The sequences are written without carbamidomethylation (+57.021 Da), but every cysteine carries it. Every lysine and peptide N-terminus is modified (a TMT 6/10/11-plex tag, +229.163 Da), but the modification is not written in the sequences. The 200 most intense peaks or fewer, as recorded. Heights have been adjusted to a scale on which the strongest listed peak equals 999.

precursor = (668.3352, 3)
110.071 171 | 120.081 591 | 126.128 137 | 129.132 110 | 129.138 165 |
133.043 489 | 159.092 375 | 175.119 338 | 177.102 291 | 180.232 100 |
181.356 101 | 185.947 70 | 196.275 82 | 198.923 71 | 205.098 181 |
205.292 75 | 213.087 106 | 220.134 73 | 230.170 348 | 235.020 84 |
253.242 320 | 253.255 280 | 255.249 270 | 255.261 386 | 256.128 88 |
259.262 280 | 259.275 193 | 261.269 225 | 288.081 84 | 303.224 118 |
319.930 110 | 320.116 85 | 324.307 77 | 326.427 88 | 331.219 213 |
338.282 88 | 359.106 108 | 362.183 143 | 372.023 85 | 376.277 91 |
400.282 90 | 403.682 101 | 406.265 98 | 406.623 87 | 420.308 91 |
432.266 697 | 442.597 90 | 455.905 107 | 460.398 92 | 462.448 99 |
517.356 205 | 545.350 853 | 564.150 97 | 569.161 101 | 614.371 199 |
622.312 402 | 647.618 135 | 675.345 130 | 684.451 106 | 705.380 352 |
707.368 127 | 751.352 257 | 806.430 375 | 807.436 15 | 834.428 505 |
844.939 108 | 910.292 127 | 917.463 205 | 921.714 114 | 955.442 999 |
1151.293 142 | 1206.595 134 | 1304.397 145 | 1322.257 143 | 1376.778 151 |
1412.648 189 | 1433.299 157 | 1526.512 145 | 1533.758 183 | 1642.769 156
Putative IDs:
* TTICETLGFEGWGFR (0.99)
Explained intensity: 53%
Bond coverage: 9 of 14
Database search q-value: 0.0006
Protein: GPR158/179 extracellular domain-containing protein (MGAL_10B008143, A0A8B6F1F9)
Location: 358-372
Species: Mytilus galloprovincialis
Stretches of unproven order: T6-L7, G8-F9, G11-F14
Interpreted peaks:
120.081	imm. F
126.128	tag reporter
129.132	tag reporter
129.138	tag reporter
133.043	imm. C(cam)
159.092	imm. W
175.119	y1
177.102	internal GF-28
205.098	internal GF
230.170	whole tag
303.224	a1
331.219	b1
362.183	y3-17
432.266	b2
517.356	a3
545.350	b3
622.312	y5
705.380	b4
751.352	y6
806.430	a5
807.436	a5 iso1
834.428	b5
917.463	b6-18
955.442	y8

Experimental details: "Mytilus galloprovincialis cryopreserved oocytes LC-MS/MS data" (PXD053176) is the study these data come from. The sample material stems from Mytilus galloprovincialis. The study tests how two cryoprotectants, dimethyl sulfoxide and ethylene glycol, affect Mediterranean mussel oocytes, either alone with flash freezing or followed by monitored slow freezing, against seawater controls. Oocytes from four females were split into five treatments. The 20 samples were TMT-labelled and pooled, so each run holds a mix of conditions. Digest: trypsin. Acquisition was done on LTQ Orbitrap Elite.